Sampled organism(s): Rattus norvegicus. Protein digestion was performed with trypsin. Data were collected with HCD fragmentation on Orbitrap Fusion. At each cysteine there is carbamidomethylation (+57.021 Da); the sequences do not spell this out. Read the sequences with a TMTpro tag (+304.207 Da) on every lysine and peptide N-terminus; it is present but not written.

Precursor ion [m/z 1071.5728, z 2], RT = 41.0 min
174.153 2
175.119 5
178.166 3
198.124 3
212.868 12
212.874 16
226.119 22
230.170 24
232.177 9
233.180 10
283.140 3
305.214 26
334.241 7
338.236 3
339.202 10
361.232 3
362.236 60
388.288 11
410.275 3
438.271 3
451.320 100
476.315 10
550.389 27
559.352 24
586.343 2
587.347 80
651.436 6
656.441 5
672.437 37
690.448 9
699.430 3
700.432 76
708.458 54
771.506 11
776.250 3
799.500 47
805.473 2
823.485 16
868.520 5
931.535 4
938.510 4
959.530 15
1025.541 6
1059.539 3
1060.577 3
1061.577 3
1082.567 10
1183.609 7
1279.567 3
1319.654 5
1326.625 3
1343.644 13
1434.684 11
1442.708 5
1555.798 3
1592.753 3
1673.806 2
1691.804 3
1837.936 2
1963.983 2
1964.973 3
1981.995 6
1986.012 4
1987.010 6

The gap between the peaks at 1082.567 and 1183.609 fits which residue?
The gap is 101.042, which matches threonine (T), residue mass 101.048.

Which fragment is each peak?
- 451.320: y1
- 550.389: y2
- 651.436: y3
- 708.458: y4
- 823.485: y5
- 938.510: y6
- 1025.541: y7
- 1082.567: y8
- 1183.609: y9
- 1343.644: y10
- 1442.708: y11
- 1555.798: y12
- 362.236: b1
- 587.347: b3
- 700.432: b4
- 799.500: b5
- 959.530: b6
- 1060.577: b7
- 1319.654: b10
- 1434.684: b11
- 1592.753: b13
- 690.448: y4-H2O
- 805.473: y5-H2O
- 1326.625: y10-NH3
- 1673.806: b14-H2O
- 334.241: a1
- 559.352: a3
- 672.437: a4
- 771.506: a5
- 931.535: a6
- 198.124: PQ-CO internal
- 226.119: PQ internal
- 339.202: PQL internal
- 438.271: PQLV internal
- 305.214: intact tag
- 1061.577: b7 isotope

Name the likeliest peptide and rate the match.
GPQLVCTGSDDGTVK
Chance of being right: 0.99